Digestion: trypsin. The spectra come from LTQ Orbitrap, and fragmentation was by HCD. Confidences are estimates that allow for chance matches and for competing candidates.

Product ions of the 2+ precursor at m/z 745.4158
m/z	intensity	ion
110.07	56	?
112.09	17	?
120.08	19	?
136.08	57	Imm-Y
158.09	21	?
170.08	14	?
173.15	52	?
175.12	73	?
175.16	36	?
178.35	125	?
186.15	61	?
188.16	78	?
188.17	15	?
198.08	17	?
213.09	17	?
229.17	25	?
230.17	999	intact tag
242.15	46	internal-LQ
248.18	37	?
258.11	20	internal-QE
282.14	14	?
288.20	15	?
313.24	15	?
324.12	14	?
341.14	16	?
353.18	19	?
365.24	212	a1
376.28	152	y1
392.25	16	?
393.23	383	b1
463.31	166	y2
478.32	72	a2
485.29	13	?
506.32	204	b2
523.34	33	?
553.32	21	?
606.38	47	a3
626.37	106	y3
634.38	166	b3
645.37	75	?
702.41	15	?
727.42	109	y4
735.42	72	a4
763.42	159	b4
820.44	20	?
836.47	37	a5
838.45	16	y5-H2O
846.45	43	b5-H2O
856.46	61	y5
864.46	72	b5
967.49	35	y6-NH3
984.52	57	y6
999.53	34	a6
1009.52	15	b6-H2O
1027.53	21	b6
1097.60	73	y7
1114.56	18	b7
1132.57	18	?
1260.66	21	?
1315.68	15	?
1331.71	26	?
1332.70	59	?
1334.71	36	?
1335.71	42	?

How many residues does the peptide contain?
Number of residues: 8.

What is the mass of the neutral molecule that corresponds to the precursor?
1488.817 Da, i.e. (m/z − 1.00728) × 2.

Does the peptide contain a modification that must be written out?
Yes. Reportable: a TMT 6/10/11-plex tag on the N-terminus and a TMT 6/10/11-plex tag on K8.

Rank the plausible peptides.
#1 [+229.1629]-YLQETYSK[+229.1629]: very strong

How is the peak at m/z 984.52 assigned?
Peak m/z 984.52 -> y6: the last 6 residues (QETYSK), charge 1+.